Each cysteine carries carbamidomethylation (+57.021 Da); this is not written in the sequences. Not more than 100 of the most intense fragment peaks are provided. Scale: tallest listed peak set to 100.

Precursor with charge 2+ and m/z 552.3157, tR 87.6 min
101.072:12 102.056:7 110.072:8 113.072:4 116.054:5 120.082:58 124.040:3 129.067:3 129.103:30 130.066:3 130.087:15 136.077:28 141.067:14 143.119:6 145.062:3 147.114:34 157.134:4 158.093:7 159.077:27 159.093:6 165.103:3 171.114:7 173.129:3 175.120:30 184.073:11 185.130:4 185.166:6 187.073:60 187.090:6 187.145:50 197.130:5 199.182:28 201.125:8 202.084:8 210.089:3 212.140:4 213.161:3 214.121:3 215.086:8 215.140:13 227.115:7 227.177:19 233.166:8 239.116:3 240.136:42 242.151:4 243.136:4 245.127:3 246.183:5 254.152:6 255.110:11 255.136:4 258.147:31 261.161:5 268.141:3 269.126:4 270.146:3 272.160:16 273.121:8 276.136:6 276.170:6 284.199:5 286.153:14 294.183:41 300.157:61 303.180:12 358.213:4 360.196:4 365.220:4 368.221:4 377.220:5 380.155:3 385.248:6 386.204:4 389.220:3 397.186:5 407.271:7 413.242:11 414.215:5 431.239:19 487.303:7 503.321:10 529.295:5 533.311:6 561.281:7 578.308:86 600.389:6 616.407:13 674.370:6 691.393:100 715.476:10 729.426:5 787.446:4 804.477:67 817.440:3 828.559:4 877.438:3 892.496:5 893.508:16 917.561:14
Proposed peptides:
1) GEILLFQQR (confidence 99%)
Modifications: none
Error: +3.0 ppm
Intensity explained: 54%
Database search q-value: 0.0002
Observed mass: 1102.617 Da
Order not shown by the fragments: G1-E2
Fragment annotation: immonium Q (101.072), immonium E (102.056), immonium F (120.082), y1-NH3 (158.093), a2 (159.077), y1 (175.120), b2 (187.073), int(IL-CO) (199.182), int(EI-CO) (215.140), int(IL) (227.177), int(LF-CO) (233.166), int(EI) (243.136), int(LF) (261.161), a3 (272.160), int(FQ) (276.136), y2-NH3 (286.153), b3 (300.157), y2 (303.180), a4 (385.248), int(LFQ) (389.220), b4 (413.242), y3-NH3 (414.215), y3 (431.239), y4-NH3 (561.281), y4 (578.308), y5-NH3 (674.370), y5 (691.393), y6-NH3 (787.446), y6 (804.477), y7 (917.561)
Looks chimeric with: GGSALVLGSIVK (2+), giving y1 (147.114), b3 (202.084), y2 (246.183), b4 (273.121), b5 (386.204), y5 (503.321), y6 (616.407), y7 (715.476), y8 (828.559)

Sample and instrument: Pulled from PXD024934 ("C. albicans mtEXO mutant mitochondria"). The sample derives from Candida albicans. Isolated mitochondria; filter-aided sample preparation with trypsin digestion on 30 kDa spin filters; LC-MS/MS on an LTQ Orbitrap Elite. The sample: material: isolated mitochondria; extract: FASP trypsin digest. Protein cleavage by trypsin. Acquired on LTQ Orbitrap Elite with HCD.